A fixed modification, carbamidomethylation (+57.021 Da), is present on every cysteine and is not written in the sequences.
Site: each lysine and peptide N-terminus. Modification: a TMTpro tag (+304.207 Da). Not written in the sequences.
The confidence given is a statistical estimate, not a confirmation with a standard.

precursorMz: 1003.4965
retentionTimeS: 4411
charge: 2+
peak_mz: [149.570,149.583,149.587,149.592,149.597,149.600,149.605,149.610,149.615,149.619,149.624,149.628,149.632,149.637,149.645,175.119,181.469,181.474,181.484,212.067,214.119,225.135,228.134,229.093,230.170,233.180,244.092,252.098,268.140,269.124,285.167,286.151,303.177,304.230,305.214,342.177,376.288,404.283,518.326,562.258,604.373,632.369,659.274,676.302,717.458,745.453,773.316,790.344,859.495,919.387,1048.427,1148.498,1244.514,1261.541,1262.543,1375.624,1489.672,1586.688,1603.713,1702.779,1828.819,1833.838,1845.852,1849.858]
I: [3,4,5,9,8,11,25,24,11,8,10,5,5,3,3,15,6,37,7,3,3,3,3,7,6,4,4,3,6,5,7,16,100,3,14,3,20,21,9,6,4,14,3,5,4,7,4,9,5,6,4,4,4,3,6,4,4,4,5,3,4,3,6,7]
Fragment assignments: 175.12 is y1; 214.12 is int NV; 228.13 is int NL; 229.09 is int NN; 244.09 is int EN; 285.17 is y2-H2O; 286.15 is y2-NH3; 303.18 is y2; 305.21 is cleaved tag; 342.18 is int NNL; 376.29 is a1; 404.28 is b1; 518.33 is b2; 562.26 is y5; 604.37 is a3; 632.37 is b3; 659.27 is y6-NH3; 676.30 is y6; 717.46 is a4; 745.45 is b4; 773.32 is y7-NH3; 790.34 is y7; 859.50 is b5; 919.39 is y8; 1048.43 is y9; 1244.51 is y11-NH3; 1261.54 is y11
Sequence: VNNLNVEENNSGDQR
Probability: 99%
Other contenders: nothing close
PTMs: only the fixed ones
Chemical formula: C74[13C]7H133N25[15N]2O32
Theoretical neutral mass: 2004.9785 Da
Error: -0.1 ppm
Explained intensity: 53%
Backbone bonds with an ion: 12 of 14
Protein: Melanoma-associated antigen D1 (Maged1, Q9QYH6)
Protein positions: 247-261

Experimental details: Species listed for the study: Homo sapiens and Mus musculus. For digestion, trypsin was used. Instrument = Orbitrap Eclipse; fragmentation = HCD.